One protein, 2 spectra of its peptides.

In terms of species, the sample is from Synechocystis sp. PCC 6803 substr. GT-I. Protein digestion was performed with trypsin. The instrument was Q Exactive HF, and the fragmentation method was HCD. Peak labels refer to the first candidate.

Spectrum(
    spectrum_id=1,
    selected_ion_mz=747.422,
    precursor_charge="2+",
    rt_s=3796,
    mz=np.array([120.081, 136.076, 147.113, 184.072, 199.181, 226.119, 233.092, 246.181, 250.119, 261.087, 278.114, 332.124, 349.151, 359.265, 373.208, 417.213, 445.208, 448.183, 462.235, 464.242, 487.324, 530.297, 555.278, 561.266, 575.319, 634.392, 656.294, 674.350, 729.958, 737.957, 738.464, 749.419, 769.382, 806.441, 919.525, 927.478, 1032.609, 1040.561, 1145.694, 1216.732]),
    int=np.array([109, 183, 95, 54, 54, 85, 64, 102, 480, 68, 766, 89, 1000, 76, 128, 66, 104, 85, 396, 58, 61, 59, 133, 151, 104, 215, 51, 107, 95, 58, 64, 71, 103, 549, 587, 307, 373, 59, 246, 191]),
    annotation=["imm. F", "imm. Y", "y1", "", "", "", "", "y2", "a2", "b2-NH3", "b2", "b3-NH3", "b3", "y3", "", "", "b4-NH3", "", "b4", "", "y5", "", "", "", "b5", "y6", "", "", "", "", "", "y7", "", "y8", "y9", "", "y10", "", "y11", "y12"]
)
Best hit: NYALILGDFGAIVK
Probability correct: 0.99

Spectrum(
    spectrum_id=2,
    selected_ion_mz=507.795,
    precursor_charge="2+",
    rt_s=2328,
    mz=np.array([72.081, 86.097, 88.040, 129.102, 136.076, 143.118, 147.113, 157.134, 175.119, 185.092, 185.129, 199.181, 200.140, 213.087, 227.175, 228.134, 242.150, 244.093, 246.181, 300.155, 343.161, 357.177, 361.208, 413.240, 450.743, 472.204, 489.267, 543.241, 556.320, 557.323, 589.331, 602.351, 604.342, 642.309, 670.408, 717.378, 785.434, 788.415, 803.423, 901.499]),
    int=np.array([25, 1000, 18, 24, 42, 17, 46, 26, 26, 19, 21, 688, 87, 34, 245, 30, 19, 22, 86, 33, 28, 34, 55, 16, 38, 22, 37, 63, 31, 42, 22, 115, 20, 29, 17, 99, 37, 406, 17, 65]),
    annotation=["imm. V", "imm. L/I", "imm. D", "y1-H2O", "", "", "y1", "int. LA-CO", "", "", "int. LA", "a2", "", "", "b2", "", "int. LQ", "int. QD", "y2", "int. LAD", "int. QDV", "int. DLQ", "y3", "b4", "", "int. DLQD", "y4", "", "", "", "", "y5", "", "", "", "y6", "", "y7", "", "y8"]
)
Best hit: LLADLQDVK
Probability correct: 0.99

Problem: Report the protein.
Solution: Glycine--tRNA ligase beta subunit (glyS, Q55690).

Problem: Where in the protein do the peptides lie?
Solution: LLADLQDVK (575-583), NYALILGDFGAIVK (707-720).

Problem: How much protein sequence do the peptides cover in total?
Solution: 23 out of 722 residues (3%).